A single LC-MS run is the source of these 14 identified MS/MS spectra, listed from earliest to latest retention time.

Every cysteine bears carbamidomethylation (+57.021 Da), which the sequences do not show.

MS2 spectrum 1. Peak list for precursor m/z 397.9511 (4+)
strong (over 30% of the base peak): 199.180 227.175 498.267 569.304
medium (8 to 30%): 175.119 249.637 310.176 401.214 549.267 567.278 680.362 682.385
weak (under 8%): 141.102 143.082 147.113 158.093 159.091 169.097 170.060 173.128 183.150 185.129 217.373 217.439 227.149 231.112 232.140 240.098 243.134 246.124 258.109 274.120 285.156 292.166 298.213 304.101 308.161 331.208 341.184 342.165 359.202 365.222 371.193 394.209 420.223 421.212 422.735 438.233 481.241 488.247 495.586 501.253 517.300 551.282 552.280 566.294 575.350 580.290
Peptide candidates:
- SWRGEEDRELVGR | 0.90
Theoretical neutral mass: 1587.7754 Da
Bonds covered: 8 of 12
Protein match: Pre-B-cell leukemia transcription factor-interacting protein 1 (PBXIP1, A6QLY7)
Location: 505-517
Order taken from the database: G4-E6, R8-L10
Peaks accounted for: 175.12 y1, 501.25 y12 3+, 232.14 y2, 246.12 a2, 331.21 y3, 365.22 y6 2+, 422.74 y7 2+, 159.09 W immonium, 580.29 y10 2+, 158.09 y1-NH3, 274.12 b2
Likely co-fragmented peptide: IIAPPER (2+, m/z 398.24): 227.18 b2, 298.21 b3, 401.21 y3, 498.27 y4, 569.30 y5, 682.39 y6

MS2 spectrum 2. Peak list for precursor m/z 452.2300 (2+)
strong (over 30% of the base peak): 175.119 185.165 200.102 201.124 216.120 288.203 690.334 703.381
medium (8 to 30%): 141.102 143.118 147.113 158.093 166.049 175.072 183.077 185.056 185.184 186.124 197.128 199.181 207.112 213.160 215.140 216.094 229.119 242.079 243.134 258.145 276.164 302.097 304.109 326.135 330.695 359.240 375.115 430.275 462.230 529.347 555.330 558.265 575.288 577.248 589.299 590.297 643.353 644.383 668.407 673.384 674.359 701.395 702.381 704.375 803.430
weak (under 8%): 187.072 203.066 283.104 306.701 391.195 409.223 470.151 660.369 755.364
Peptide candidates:
- DSGDVAALR | 0.99
Theoretical neutral mass: 902.4458 Da
Bonds covered: 6 of 8
Protein match: Signal transducer and activator of transcription 3 (STAT3, P61635)
Location: 371-379
Order taken from the database: D1-S2, G3-D4
Peaks accounted for: 175.12 y1, 288.20 y2, 430.28 y4, 701.40 y7, 175.07 a2, 529.35 y5, 185.06 b2-H2O, 158.09 y1-NH3, 375.12 b4, 242.08 b3-H2O, 359.24 y3, 203.07 b2

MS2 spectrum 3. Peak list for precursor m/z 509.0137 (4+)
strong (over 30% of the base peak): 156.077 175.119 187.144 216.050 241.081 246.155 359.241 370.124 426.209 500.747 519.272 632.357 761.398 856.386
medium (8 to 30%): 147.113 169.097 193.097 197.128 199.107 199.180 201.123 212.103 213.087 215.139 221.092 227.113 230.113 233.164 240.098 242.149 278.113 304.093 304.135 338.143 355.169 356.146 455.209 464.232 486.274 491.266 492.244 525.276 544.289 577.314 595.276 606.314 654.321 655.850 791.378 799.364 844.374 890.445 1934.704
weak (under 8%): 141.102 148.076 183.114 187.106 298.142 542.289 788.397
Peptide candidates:
- KTDKPAAELQAPEEVAQAH | 0.90
Theoretical neutral mass: 2032.0225 Da
Bonds covered: 7 of 18
Protein match: Pyridoxal phosphate homeostasis protein (PLPBP, Q3T0G5)
Location: 255-273
Order taken from the database: K1-A11, P12-E13
Peaks accounted for: 156.08 y1, 426.21 y4, 227.11 y2, 654.32 y6, 525.28 y5, 338.14 y3-NH3, 355.17 y3, 577.31 b11 2+

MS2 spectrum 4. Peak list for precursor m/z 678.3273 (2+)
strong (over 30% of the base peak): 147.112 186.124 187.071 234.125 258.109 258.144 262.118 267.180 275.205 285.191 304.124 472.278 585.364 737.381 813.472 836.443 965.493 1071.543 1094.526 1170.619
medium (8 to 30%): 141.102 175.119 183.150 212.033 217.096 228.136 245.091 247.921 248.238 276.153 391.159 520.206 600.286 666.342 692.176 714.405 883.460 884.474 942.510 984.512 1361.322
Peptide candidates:
- NFEEVAFDEKK | 0.99
Theoretical neutral mass: 1354.6405 Da
Bonds covered: 7 of 10
Protein match: Protein disulfide-isomerase (P4HB, P05307)
Location: 378-388
Order taken from the database: N1-F2, F7-E9
Peaks accounted for: 234.13 a2, 262.12 b2, 1094.53 y9, 147.11 y1, 737.38 y6, 965.49 y8, 275.21 y2, 836.44 y7, 391.16 b3, 520.21 b4, 666.34 y5, 245.09 b2-NH3

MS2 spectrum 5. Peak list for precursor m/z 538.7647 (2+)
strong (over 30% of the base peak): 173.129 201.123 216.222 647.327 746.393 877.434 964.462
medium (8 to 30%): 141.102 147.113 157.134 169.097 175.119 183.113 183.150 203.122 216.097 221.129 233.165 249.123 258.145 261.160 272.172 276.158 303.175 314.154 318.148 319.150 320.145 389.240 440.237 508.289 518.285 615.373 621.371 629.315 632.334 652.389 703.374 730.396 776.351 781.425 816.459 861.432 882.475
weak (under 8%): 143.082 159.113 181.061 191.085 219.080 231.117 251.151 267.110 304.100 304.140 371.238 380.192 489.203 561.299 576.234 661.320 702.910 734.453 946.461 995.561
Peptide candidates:
- SQMDMLVPR | 0.90
Theoretical neutral mass: 1075.5154 Da
Bonds covered: 6 of 8
Protein match: Mitofusin 2 (MFN2, A0AAF6DM48)
Location: 528-536
Order taken from the database: S1-Q2, M5-L6
Peaks accounted for: 216.10 b2, 175.12 y1, 861.43 y7, 272.17 y2, 730.40 y6, 615.37 y5, 371.24 y3

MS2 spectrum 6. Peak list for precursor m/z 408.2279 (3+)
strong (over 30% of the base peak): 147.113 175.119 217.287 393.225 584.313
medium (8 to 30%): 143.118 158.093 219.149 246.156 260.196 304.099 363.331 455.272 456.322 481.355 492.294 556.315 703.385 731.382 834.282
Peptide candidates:
- ERIGQFVFAR | 0.99
Theoretical neutral mass: 1221.6618 Da
Bonds covered: 5 of 9
Protein match: L-aminoadipate-semialdehyde dehydrogenase-phosphopantetheinyl transferase (AASDHPPT, A0A3Q1LL63)
Location: 46-55
Order taken from the database: E1-Q5
Peaks accounted for: 393.23 y3, 584.31 b5, 175.12 y1, 731.38 b6, 492.29 y4, 703.39 a6, 455.27 int(RIGQ), 246.16 y2, 158.09 y1-NH3

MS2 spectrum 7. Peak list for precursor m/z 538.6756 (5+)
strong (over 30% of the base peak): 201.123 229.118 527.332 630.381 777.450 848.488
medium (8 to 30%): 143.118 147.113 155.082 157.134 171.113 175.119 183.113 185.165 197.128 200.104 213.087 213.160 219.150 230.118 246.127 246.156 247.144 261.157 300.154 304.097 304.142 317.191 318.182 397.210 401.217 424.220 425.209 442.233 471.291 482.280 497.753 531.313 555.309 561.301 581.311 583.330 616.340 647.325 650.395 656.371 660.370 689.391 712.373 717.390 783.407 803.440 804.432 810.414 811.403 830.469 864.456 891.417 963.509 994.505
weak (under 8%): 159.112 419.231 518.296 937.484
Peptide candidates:
- QAELLLSGAEFHHYVGGPAETHAVR | 0.90
Theoretical neutral mass: 2688.3408 Da
Bonds covered: 10 of 24
Protein match: Tripeptidyl-peptidase 1 (TPP1, Q0V8B6)
Location: 128-152
Order taken from the database: Q1-A2, E3-L4, L6-V15, G17-P18, H22-V24
Peaks accounted for: 994.51 y10, 175.12 y1, 482.28 y4, 555.31 b5, 583.33 y5, 200.10 b2, 442.23 b4, 783.41 y7, 425.21 b4-NH3, 712.37 y6, 650.40 b6-H2O, 424.22 b4-H2O, 497.75 y10 2+, 937.48 y9
Likely co-fragmented peptide: VFAVVITDGR (2+, m/z 538.81): 247.14 b2, 318.18 b3, 561.30 y5, 660.37 y6, 830.47 y8

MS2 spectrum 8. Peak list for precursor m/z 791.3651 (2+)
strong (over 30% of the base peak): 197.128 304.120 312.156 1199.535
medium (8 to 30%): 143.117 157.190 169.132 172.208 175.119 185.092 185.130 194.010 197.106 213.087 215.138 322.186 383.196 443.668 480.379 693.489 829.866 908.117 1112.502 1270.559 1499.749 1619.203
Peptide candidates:
- DPVASTSNLDMEFR | 0.90
Theoretical neutral mass: 1580.7141 Da
Bonds covered: 6 of 13
Protein match: Phospholipid transfer protein (PLTP, Q58DL9)
Location: 236-249
Order taken from the database: D1-P2, T6-E12
Peaks accounted for: 312.16 b3, 1199.54 y10, 213.09 b2, 383.20 b4, 1270.56 y11, 1112.50 y9, 322.19 y2, 175.12 y1, 185.09 a2

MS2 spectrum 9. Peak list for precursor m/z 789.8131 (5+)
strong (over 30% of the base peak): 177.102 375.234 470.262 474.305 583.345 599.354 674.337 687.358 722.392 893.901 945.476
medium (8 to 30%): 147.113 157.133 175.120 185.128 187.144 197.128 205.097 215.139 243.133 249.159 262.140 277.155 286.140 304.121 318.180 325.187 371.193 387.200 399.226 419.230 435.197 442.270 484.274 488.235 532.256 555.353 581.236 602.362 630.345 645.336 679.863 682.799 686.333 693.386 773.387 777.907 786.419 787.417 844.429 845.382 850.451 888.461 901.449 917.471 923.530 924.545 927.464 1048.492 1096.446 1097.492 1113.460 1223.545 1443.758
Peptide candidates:
- RYDPLQATPPPPPLPVQYSQGAQPSPNTALGLHAHTK | 0.90
Theoretical neutral mass: 3944.0333 Da
Bonds covered: 11 of 36
Protein match: Zona occludens protein 1 (TJP1, A0AAA9S4Y0)
Location: 1505-1541
Order taken from the database: R1-D3, P9-Q20, G21-A22, P24-S25, P26-T36
Peaks accounted for: 945.48 b8, 722.39 y14 2+, 599.35 int(PPPPPL), 325.19 int(PVQ), 645.34 b5, 630.35 y12 2+, 773.39 b6, 1443.76 y14, 844.43 b7, 147.11 y1, 927.46 b8-H2O, 435.20 b3, 777.91 y15-NH3 2+, 532.26 b4, 850.45 y17 2+, 387.20 b6 2+, 786.42 y15 2+
Likely co-fragmented peptide: AIVDALPPPCESACTIPTDVDK (3+, m/z 790.38): 185.13 b2, 262.14 y2, 399.23 b4, 470.26 b5, 583.35 b6, 674.34 y6, 787.42 y7, 888.46 y8, 1048.49 y9

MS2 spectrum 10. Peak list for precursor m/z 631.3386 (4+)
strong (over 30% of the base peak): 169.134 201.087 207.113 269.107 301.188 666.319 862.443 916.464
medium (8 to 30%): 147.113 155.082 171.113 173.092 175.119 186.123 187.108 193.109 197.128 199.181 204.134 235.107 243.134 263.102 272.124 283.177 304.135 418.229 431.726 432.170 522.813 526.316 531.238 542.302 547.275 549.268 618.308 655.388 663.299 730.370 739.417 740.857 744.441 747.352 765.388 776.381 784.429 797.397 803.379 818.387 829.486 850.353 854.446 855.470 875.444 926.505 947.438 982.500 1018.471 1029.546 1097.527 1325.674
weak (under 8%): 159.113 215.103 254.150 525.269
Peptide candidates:
- RGQTVIEAALTSVVDQDGGVHTLR | 0.90
Theoretical neutral mass: 2521.3249 Da
Bonds covered: 11 of 23
Protein match: Nucleoporin 210 (NUP210, F1MPW7)
Location: 418-441
Order taken from the database: R1-V5, L10-V14, G18-V20, H21-L23
Peaks accounted for: 926.51 b9, 855.47 b8, 784.43 b7, 542.30 b5, 1097.53 y10, 175.12 y1, 739.42 y7, 982.50 y9, 549.27 y10 2+, 655.39 b6, 854.45 y8, 526.32 y4, 186.12 y3-H2O 2+, 525.27 b5-NH3
Likely co-fragmented peptide: AELEYGLVAEAEAEAAEK (3+, m/z 631.64): 147.11 y1, 201.09 b2, 418.23 y4, 618.31 y6, 663.30 b6, 747.35 y7, 776.38 b7, 818.39 y8, 875.44 b8, 1018.47 y10

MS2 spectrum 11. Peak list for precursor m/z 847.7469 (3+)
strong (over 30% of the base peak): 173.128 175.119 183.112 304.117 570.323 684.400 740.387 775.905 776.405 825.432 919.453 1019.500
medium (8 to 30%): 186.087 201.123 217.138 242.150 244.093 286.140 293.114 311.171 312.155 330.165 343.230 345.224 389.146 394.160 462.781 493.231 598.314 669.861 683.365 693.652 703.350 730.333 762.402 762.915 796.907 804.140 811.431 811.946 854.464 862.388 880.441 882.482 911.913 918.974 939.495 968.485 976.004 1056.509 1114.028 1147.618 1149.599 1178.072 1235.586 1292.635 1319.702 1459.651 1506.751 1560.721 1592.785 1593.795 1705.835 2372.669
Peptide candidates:
- VTEYLIVYTPTHEDGLEMQFR | 0.99
Theoretical neutral mass: 2540.2257 Da
Bonds covered: 10 of 20
Protein match: Tenascin (TNC, F1MRZ6)
Location: 649-669
Order taken from the database: V1-T2, P10-D14, G15-F20
Peaks accounted for: 175.12 y1, 173.13 a2, 183.11 b2-H2O, 1459.65 y12, 730.33 y12 2+, 312.16 b3-H2O, 911.91 y15 2+, 394.16 int(TEY), 201.12 b2, 880.44 y7, 330.17 b3, 862.39 y14 2+, 286.14 int(DGL), 493.23 b4, 1560.72 y13, 389.15 int(EMQ), 968.49 y16 2+

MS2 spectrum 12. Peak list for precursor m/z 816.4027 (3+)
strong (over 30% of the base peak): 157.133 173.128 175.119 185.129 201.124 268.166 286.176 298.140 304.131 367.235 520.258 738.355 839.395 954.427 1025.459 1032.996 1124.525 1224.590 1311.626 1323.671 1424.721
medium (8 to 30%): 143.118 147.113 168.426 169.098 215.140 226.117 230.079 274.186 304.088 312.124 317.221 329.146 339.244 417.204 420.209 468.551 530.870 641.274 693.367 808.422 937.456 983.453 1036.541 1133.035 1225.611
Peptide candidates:
- DTVTCVGHIIGAVVADTPEHAER | 0.90
Theoretical neutral mass: 2446.1911 Da
Bonds covered: 9 of 22
Protein match: Xanthine dehydrogenase/oxidase (XDH, P80457)
Location: 658-680
Order taken from the database: D1-T4, C5-I9, I10-A12, P18-E22
Peaks accounted for: 738.36 y6, 1025.46 y9, 954.43 y8, 1224.59 b12, 1124.53 y10, 1323.67 b13, 839.40 y7, 298.14 b3-H2O, 175.12 y1, 983.45 b9, 417.20 b4, 420.21 y7 2+

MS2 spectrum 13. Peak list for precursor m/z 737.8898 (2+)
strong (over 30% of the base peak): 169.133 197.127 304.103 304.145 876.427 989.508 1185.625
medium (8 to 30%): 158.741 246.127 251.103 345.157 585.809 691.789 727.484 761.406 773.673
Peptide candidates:
- AAFPVLDMVDLQR | 0.90
Theoretical neutral mass: 1473.7650 Da
Bonds covered: 4 of 12
Order taken from the database: A1-F3, P4-V5, M8-R13
Peaks accounted for: 1185.63 y10, 989.51 y8, 876.43 y7, 761.41 y6

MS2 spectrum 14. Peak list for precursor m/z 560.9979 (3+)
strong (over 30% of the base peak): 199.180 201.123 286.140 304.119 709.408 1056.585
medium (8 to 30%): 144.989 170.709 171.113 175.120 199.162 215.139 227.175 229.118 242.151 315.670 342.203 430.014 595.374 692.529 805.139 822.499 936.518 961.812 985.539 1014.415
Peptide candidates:
- ILDIGLAYINHLVAR | 0.99
Theoretical neutral mass: 1679.9723 Da
Bonds covered: 8 of 14
Protein match: Vacuolar protein sorting-associated protein 41 homolog (VPS41, A0A3Q1LTK2)
Location: 394-408
Order taken from the database: I4-L6, H11-A14
Peaks accounted for: 199.18 a2, 201.12 int(LD-CO), 1056.59 y9, 286.14 int(DIG), 709.41 y6, 342.20 b3, 822.50 y7, 229.12 int(LD), 227.18 b2, 242.15 int(GLA), 595.37 y5, 171.11 int(IG), 175.12 y1, 985.54 y8

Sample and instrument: The sample was sourced from Bos taurus. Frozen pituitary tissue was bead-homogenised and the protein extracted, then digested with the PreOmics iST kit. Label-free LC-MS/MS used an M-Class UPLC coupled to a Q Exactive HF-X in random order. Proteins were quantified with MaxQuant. Sample details: material: anterior pituitary; time: 21 weeks of age. The peptides come from proteins digested with trypsin. Fragmentation method: HCD.